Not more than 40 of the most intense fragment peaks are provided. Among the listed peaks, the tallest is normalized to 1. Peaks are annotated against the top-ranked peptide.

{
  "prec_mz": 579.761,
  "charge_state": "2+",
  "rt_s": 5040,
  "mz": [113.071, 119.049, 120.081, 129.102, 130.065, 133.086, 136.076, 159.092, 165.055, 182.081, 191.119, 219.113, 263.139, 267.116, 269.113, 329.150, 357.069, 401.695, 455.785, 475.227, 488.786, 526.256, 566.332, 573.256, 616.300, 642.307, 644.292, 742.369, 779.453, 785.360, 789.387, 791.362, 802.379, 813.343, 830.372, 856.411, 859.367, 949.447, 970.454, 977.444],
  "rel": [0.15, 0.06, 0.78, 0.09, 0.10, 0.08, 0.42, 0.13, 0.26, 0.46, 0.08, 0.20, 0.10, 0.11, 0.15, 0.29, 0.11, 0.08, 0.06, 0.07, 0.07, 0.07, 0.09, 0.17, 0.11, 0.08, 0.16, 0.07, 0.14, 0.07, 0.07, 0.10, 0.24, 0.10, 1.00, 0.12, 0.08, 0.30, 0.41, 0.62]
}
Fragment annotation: Imm-F (120.08) | Imm-Y (136.08) | Imm-W (159.09) | y1 (182.08) | y2 (329.15) | b5 (573.26) | a6 (616.30) | b6 (644.29) | y5 (742.37) | a7 (802.38) | b7-NH3 (813.34) | b7 (830.37) | y6 (856.41) | a8 (949.45) | y7 (970.45) | b8 (977.44)
Match: GMNNRAWFY, 0.99
Chemical formula: C53H71N15O13S | Calculated mass: 1157.5076 Da | Intensity explained: 69% | Bond coverage: 7 of 8 | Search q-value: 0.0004 | Protein: WD repeat-containing protein 19 (WDR19, Q8NEZ3) | Taxon: Homo sapiens | Order taken from the database: G1-M2

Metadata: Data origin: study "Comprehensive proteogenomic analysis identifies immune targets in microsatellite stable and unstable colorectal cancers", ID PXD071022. Species of origin: Homo sapiens. The spectra come from peptides that were not subjected to protease digestion. The spectra were recorded on Orbitrap Ascend.